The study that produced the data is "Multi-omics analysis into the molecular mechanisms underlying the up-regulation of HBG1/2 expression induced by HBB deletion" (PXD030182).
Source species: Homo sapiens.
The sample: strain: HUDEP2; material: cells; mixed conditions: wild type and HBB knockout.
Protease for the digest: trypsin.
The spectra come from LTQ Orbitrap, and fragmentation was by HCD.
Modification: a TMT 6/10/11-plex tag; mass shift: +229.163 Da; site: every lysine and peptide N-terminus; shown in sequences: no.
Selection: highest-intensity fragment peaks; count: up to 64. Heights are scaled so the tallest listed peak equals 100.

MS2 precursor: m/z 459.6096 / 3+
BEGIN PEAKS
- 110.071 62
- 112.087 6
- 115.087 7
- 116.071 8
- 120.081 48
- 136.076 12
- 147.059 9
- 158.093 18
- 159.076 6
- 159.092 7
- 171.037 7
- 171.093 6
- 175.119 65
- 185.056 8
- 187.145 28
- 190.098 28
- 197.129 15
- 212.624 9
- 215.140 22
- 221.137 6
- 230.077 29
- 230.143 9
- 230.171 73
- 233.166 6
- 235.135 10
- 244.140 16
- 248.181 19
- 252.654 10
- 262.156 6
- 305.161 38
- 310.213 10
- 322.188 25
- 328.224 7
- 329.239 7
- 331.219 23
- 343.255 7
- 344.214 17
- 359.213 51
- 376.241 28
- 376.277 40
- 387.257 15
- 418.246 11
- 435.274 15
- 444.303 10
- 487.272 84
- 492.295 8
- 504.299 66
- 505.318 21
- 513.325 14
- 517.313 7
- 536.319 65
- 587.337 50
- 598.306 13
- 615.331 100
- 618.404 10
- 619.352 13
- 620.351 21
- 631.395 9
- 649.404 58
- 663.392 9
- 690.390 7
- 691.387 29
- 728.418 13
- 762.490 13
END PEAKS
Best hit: EQQILTLFR
Chance of being right: 99%
Mods: only the fixed ones
Elemental formula: C60[13C]4H106N15[15N]O17
Theoretical neutral mass: 1375.8026 Da
Intensity explained: 59%
Cleavages seen: 8 of 8
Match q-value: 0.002
From protein: Endoribonuclease LACTB2 (LACTB2, Q53H82)
Location: 221-229
Protein's organism: Homo sapiens
Neutral mass: 1375.807 Da
Fragment assignments:
112.087: imm R-NH3
120.081: imm F
158.093: y_1-NH3
175.119: y_1
187.145: internal LT-CO
197.129: internal LT-H2O
215.140: internal LT
230.171: intact tag
305.161: y_2-NH3
310.213: internal ILT-H2O
322.188: y_2
328.224: internal ILT
331.219: a_1
359.213: b_1
418.246: y_3-NH3
435.274: y_3
487.272: b_2
536.319: y_4
587.337: a_3
598.306: b_3-NH3
615.331: b_3
631.395: y_5-H2O
649.404: y_5
728.418: b_4
762.490: y_6